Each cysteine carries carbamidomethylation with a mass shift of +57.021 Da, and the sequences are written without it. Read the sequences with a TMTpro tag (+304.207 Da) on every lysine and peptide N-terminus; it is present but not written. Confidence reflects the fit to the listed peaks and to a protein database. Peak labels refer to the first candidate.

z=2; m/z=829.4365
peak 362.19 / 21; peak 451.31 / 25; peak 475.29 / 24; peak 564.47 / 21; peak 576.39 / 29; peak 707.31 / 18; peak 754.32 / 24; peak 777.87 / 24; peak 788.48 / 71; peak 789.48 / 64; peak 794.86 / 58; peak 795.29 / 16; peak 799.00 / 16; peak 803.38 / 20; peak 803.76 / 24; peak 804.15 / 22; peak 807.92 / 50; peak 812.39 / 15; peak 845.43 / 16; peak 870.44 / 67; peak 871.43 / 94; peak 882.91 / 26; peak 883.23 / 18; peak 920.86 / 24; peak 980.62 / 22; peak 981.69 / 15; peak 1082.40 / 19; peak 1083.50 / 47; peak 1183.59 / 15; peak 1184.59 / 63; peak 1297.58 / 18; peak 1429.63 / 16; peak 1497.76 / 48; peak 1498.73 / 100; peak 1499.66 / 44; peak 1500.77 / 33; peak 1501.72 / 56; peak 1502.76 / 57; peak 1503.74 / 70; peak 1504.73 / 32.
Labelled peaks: 870.44 y7+; 1082.40 y9+ +PD; 1183.59 y10+ +T; 362.19 b1+ +G; 475.29 b2+ +I; 576.39 b3+ +T; 788.48 b5+ +PD
Leading candidate: GITPDFYAGWAR 0.60; alternatively something else 0.40
Precursor neutral mass: 1656.858 Da

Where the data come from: The sample was obtained from Streptomyces formicae. Experimental condition: material: whole-cell biomass; medium: SFM agar; time: 5 days growth. Digestion enzyme: trypsin. Spectra were acquired by CID fragmentation; the instrument was Orbitrap Eclipse. The fragment scans are low resolution (about ±0.5 m/z).